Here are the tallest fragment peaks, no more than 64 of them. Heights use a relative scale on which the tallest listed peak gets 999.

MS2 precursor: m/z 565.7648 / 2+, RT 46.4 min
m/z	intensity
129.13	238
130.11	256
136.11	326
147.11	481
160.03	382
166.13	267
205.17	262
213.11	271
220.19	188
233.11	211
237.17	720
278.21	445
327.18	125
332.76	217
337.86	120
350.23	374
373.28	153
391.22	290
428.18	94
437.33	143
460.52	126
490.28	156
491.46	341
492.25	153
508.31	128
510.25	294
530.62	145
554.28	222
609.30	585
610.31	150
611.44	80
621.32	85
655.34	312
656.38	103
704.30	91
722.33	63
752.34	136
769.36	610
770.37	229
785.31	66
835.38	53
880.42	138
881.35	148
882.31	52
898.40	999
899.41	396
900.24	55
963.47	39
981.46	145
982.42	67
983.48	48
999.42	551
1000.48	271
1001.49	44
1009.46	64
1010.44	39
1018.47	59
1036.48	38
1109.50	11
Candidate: MTENTYLMK
Est. probability: 99%
Modified residues: none; Theoretical neutral mass: 1129.5148 Da; Bonds covered: 8 of 8; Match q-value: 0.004; Measured neutral mass: 1129.515 Da; Order not fixed by the main ion series: none
Peak assignments: [(129.13, "y1-H2O"), (130.11, "y1-NH3"), (136.11, "Y immonium"), (147.11, "y1"), (205.17, "a2"), (233.11, "b2"), (278.21, "y2"), (373.28, "y3-H2O"), (391.22, "y3"), (554.28, "y4"), (655.34, "y5"), (656.38, "y5 iso1"), (722.33, "b6-H2O"), (752.34, "y6-NH3"), (769.36, "y6"), (770.37, "y6 iso1"), (835.38, "b7-H2O"), (880.42, "y7-H2O"), (881.35, "y7-NH3"), (882.31, "y7-NH3 iso1"), (898.40, "y7"), (899.41, "y7 iso1"), (981.46, "y8-H2O"), (999.42, "y8"), (1000.48, "y8 iso1")]

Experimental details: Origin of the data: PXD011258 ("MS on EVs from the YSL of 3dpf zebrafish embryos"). The sample derives from Danio rerio. Recorded for this sample: material: extracellular vesicles. Proteins were cut into peptides with trypsin. MS2 spectra: HCD, acquired on LTQ Orbitrap. Fragment m/z values are accurate only to about 0.5.